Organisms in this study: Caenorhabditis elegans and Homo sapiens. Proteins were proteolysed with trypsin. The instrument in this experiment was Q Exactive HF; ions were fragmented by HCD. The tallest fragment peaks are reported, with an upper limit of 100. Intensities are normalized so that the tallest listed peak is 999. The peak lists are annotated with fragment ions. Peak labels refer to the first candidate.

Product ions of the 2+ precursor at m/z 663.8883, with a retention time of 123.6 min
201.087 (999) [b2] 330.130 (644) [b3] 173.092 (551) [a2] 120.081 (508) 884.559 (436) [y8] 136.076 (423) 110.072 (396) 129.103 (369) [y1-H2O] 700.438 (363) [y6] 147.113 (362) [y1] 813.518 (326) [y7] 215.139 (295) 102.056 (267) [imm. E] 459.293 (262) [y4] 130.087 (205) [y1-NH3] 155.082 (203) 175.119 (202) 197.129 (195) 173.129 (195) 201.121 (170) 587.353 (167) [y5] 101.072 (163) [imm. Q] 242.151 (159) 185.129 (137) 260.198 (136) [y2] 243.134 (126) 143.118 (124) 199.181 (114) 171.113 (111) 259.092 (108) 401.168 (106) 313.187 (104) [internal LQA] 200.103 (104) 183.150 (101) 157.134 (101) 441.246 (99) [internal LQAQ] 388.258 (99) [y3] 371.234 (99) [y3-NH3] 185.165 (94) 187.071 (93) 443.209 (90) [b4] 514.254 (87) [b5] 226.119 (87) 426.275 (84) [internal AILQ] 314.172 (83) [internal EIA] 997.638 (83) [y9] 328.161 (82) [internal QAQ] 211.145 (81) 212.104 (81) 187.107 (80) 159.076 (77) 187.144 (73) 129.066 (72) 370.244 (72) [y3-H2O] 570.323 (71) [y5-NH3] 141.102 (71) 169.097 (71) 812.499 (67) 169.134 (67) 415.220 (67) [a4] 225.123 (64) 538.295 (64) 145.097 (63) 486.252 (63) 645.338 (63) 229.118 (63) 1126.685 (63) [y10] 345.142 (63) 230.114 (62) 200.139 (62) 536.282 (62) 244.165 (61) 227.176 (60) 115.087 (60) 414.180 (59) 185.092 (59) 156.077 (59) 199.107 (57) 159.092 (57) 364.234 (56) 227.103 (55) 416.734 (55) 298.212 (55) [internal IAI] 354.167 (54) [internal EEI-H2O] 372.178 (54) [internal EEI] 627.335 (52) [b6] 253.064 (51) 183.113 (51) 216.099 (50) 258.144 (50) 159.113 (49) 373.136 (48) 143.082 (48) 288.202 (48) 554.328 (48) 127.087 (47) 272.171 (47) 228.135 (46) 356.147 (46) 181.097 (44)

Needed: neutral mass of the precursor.
The neutral mass is 1325.762 Da, from (m/z − 1.00728) × 2.

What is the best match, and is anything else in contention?
  AEEIAILQAQLK	confident, 99%

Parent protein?
Kinesin-like protein klp-19 (klp-19, O45935, Caenorhabditis elegans), residues 340 to 351.

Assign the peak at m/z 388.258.
It is y3 at m/z 388.258: the last 3 residues (QLK), charge 1+.